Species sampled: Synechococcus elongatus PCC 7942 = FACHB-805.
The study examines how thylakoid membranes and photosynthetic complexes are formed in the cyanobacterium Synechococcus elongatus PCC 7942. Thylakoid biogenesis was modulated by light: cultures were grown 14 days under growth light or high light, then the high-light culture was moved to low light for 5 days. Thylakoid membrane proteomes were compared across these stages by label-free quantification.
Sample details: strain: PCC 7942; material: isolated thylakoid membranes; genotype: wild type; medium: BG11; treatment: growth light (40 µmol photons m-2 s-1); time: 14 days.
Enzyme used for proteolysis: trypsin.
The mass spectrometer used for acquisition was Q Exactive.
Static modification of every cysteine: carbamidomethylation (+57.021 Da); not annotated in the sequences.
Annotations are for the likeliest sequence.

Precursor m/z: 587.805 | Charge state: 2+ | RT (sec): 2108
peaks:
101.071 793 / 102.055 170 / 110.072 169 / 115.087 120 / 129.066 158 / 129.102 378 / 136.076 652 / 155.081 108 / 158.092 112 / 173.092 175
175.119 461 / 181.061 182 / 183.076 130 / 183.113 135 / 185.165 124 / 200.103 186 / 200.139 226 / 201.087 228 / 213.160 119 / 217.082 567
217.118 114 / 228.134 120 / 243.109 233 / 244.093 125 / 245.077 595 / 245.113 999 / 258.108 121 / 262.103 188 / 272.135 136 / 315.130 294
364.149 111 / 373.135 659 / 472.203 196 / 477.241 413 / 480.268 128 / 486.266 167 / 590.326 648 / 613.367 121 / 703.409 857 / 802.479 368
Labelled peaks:
- Q immonium, 101.071
- E immonium, 102.055
- y1-NH3+, 158.092
- y1+, 175.119
- internal VI-CO, 185.165
- internal QV-CO, 200.139
- internal VI, 213.160
- a2+, 217.082
- internal QV, 228.134
- b2+, 245.077
- internal EQ, 258.108
- y2-NH3+, 272.135
- b3+, 373.135
- b4+, 472.203
- y4+, 477.241
- y5+, 590.326
- y6+, 703.409
- y7+, 802.479
Top hit: DEQVIISTNR, 99%
Elemental formula: C48H83N15O19
Cleavages seen: 6 of 9
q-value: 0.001
Precursor neutral mass: 1173.595 Da